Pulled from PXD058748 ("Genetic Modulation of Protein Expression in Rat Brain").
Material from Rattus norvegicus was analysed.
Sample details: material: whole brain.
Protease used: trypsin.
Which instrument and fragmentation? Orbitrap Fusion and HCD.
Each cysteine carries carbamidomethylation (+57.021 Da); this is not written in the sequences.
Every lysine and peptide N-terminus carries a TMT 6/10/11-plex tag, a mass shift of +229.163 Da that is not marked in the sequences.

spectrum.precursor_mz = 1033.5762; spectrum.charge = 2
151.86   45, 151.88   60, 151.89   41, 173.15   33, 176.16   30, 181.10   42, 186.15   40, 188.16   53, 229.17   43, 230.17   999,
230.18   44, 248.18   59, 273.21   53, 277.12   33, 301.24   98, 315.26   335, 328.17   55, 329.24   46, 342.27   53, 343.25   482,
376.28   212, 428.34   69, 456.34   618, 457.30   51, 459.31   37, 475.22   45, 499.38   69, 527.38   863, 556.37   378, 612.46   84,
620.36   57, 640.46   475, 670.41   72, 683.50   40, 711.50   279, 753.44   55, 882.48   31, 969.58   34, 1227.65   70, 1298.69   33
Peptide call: ILALAPTFEM(+15.99)NPM(+15.99)K
Estimated confidence: high, 99%
Alternatives: none in contention
Modifications: oxidation on M10 and oxidation on M13
Calculated mass: 2065.1358 Da
Precursor error: +1.0 ppm
Intensity explained: 83%
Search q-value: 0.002
Taxon: Rattus norvegicus
Order taken from the database: P6-N11, P12-M13
Annotated peaks:
cleaved tag 230.17
FE internal 277.12
a1 315.26
b1 343.25
y1 376.28
a2 428.34
b2 456.34
y2-CH4SO 459.31
PTFE internal 475.22
a3 499.38
b3 527.38
y3-CH4SO 556.37
a4 612.46
y3 620.36
b4 640.46
y4-CH4SO 670.41
a5 683.50
b5 711.50